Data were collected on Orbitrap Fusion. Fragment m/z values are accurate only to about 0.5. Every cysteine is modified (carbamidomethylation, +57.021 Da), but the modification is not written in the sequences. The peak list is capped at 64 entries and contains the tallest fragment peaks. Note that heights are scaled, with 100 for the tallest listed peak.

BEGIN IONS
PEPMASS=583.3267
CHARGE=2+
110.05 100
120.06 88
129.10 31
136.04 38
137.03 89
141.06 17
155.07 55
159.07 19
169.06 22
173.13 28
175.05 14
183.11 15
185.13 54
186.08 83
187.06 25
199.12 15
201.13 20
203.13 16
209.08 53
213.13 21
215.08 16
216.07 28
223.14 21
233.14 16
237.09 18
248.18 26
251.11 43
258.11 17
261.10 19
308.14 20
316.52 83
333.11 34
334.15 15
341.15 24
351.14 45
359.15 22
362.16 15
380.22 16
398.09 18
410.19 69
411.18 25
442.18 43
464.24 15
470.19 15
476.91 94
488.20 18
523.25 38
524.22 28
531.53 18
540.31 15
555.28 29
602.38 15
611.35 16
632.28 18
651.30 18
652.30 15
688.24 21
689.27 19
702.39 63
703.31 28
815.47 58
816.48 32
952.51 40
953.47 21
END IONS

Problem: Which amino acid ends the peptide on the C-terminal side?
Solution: K (lysine).

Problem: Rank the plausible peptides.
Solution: NVHLFITGEK[Label:13C(6)15N(2)] (99%)

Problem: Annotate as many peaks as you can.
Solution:
H immonium: 110.05
y8++: 476.91
y1-H2O+: 137.03
F immonium: 120.06
a2+: 186.08
y6+: 702.39
y7+: 815.47
y1+: 155.07
b3+: 351.14
y4+: 442.18
y8+: 952.51
b3-H2O+: 333.11
y7+ 13C: 816.48
y5+: 555.28
y6+ 13C: 703.31
y3+: 341.15
y8+ 13C: 953.47
b5+: 611.35
b4+: 464.24

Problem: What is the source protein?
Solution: U3 small nucleolar RNA-associated protein 25 homolog (UTP25, Q68CQ4), residues 747 to 756.